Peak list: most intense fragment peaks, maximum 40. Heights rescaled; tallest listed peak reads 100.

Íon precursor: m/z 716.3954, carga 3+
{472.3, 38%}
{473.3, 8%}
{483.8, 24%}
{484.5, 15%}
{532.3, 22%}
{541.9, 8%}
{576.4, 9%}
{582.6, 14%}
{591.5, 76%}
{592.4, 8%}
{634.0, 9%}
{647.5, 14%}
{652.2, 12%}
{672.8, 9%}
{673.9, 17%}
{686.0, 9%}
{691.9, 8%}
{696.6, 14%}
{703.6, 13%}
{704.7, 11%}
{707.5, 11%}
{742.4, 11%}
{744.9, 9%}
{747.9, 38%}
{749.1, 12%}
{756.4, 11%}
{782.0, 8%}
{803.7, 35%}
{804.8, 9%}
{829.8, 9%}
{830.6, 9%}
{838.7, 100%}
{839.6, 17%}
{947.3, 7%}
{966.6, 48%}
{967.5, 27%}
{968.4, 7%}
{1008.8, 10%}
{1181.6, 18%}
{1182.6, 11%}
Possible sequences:
- TIREELPENVPIGNIPKDL (prob. 99%)
Modifications: none
Molecular formula: C95H159N25O31
Calculated mass: 2146.1634 Da
Matched intensity: 57%
From protein: Protocadherin-9 (PCDH9, Q9HC56)
Position in protein: 29-47
Taxon: Homo sapiens
Observed mass: 2146.164 Da
Matched peaks:
| m/z | ion |
|---|---|
| 472.3 | y(4) |
| 756.4 | y(7) |
| 966.6 | y(9) |
| 483.8 | y(9)^2 |
| 703.6 | y(13)^2 |
| 742.4 | b(6) |
| 541.9 | b(9)^2 |
| 1181.6 | b(10) |
| 591.5 | b(10)^2 |
| 696.6 | b(12)^2 |
| 782.0 | b(14)^2 |
| 838.7 | b(15)^2 |
| 1008.8 | b(18)^2 |
| 473.3 | y(4)+i |
| 967.5 | y(9)+i |
| 1182.6 | b(10)+i |

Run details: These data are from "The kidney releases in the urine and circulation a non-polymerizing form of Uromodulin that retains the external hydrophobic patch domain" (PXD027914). This sample is of Homo sapiens origin. Sample conditions: method: Orbitrap Fusion Lumos, chymotrypsin digest, CID. Protein digestion was performed with chymotrypsin. For these spectra the fragmentation method was CID. MS2 resolution: low (0.5 m/z tolerance).